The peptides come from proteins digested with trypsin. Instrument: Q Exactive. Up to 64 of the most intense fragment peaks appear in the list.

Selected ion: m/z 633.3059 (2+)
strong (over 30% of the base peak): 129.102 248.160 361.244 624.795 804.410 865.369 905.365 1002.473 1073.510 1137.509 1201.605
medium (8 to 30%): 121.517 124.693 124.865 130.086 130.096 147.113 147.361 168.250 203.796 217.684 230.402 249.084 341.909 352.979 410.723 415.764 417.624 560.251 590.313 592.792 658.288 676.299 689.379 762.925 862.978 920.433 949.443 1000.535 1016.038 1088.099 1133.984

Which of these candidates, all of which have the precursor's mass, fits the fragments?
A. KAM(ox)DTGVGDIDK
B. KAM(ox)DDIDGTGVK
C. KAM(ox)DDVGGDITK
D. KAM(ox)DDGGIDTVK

Choice C (KAM(ox)DDVGGDITK).

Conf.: almost certain
Interpreted peaks: 129.102 = y1-H2O; 130.086 = y1-NH3; 147.113 = y1; 248.160 = y2; 361.244 = y3; 560.251 = b11^2+; 590.313 = y6; 624.795 = parent-NH3^2+; 658.288 = b6-H2O; 676.299 = b6; 689.379 = y7; 804.410 = y8; 905.365 = b9; 1002.473 = y10-CH4SO; 1073.510 = y11-CH4SO; 1137.509 = y11